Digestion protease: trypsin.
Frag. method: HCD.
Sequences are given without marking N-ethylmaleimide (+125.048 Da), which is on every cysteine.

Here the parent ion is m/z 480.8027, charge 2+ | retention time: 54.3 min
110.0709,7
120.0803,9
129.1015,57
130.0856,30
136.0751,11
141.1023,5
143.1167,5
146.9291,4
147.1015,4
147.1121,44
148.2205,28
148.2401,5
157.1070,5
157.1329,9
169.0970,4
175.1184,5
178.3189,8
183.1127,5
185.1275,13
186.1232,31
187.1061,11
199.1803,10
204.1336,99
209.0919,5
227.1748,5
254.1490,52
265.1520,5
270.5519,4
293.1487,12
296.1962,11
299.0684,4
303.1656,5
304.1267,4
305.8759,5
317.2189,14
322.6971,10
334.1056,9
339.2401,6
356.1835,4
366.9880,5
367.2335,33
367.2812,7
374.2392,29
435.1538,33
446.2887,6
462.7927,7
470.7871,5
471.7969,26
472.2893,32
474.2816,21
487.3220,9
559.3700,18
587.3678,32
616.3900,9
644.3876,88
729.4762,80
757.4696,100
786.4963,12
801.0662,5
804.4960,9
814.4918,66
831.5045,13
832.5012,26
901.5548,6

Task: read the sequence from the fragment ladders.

Precursor record: m/z 480.8027 | charge 2+ | neutral mass 959.591 Da.

y ladder from the C-terminus, baseline water + proton = 19.018:
y1 147.1121: +128.0943 = K
y2 204.1336: +57.0215 = G
y3 317.2189: +113.0853 = L/I
y4 374.2392: +57.0203 = G
y5 487.3220: +113.0828 = L/I
y ion 804.4960: +317.1740 = an unassigned stretch
The last y ion falls 156.10 short of MH+, which corresponds to R

Start at 1.007 (a proton) and follow the b series from the N-terminus:
b ion 474.2816: +473.2743 = an unassigned stretch
b ion 587.3678: +113.0862 = L/I
b ion 644.3876: +57.0198 = G
b ion 757.4696: +113.0820 = L/I
b ion 814.4918: +57.0222 = G
Step from the final b ion to the whole peptide (MH+ - H2O): 128.10 = K

Reading, N- to C-terminus: R[gap 317.1740]LGLGK (unresolved stretches are given as masses). Each L may be isoleucine.

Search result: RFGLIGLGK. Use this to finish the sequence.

317.1740 Da is FGL, whose residues add up to 317.174.
The whole peptide comes to 959.592 Da, against 959.591 measured.

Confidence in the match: 0.99
Ions assigned: y1+ +K at 147.1121 | y2+ +G at 204.1336 | y3+ +L at 317.2189 | y4+ +G at 374.2392 | y5+ +I at 487.3220 | y8+ +FGL at 804.4960 | b4+ at 474.2816 | b5+ +I at 587.3678 | b6+ +G at 644.3876 | b6++ at 322.6971 | b7+ +L at 757.4696 | b8+ +G at 814.4918 | y1-H2O+ at 129.1015 | y1-NH3+ at 130.0856 | y2-H2O+ at 186.1232 | y2-NH3+ at 187.1061 | a4+ at 446.2887 | a5+ at 559.3700 | a6+ at 616.3900 | a7+ at 729.4762 | a8+ at 786.4963 | prec-H2O++ at 471.7969 | prec-NH3++ at 472.2893 | internal LI-CO at 199.1803 | internal LI at 227.1748 | immonium F at 120.0803